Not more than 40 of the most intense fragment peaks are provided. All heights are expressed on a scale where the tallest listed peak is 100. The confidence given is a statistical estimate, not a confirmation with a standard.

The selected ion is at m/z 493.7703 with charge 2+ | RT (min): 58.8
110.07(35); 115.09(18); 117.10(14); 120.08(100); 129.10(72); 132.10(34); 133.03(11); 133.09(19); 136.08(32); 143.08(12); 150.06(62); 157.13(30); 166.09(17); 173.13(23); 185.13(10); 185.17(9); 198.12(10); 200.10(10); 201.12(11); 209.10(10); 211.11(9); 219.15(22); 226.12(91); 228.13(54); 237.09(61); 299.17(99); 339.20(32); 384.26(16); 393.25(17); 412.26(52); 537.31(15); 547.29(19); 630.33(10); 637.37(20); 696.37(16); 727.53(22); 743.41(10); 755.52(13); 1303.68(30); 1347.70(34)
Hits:
  VQALPQISM [firm]
PTMs: none
Molecular formula: C43H75N11O13S
Error: -0.6 ppm
Matched intensity: 34%
Backbone bonds with an ion: 6 of 8
Source protein: Basement membrane-specific heparan sulfate proteoglycan core protein (HSPG2, P98160)
Protein positions: 3572-3580
Organism: Homo sapiens
Measured neutral mass: 985.526 Da
Peak annotations: 299.17 [b3] | 150.06 [y1] | 237.09 [y2] | 228.13 [b2] | 412.26 [b4] | 339.20 [internal LPQ] | 637.37 [b6] | 384.26 [a4] | 211.11 [b2-NH3]

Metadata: The origin of the sample is Homo sapiens. Conditions of this sample: material: lung tumor tissue; clinical group: non-small cell lung carcinoma; extract: MHC class I immunoprecipitation (W6/32), eluted peptides. The workflow contained no protease digestion step. Acquired on orbitrap.